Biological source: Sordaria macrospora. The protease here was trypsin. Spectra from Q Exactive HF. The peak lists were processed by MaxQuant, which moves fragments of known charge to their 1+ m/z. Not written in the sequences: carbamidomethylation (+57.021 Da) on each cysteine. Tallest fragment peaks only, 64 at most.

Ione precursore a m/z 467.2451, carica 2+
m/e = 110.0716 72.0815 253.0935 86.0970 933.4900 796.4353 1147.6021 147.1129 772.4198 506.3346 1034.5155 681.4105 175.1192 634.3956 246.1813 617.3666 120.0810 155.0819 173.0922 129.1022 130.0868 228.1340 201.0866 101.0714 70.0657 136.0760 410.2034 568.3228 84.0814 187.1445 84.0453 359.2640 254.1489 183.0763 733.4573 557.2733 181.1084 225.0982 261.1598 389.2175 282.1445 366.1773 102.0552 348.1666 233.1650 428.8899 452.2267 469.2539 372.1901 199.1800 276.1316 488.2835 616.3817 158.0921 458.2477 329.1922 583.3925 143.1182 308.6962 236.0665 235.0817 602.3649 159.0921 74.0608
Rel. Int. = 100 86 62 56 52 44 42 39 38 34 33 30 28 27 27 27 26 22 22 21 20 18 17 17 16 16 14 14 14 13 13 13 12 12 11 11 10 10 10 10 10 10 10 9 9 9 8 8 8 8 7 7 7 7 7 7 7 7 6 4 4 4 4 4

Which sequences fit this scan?
HDLVFFR (prob. 0.90)

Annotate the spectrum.
* 72.0815 = Imm-V
* 86.0970 = Imm-L/I
* 110.0716 = Imm-H
* 120.0810 = Imm-F
* 158.0921 = y(1)-NH3
* 175.1192 = y(1)
* 225.0982 = a(2)
* 235.0817 = b(2)-H2O
* 253.0935 = b(2)
* 348.1666 = b(3)-H2O
* 366.1773 = b(3)
* 452.2267 = y(3)-NH3
* 458.2477 = prec-H2O^2
* 469.2539 = y(3)
* 568.3228 = y(4)
* 681.4105 = y(5)
* 796.4353 = y(6)
* 933.4900 = prec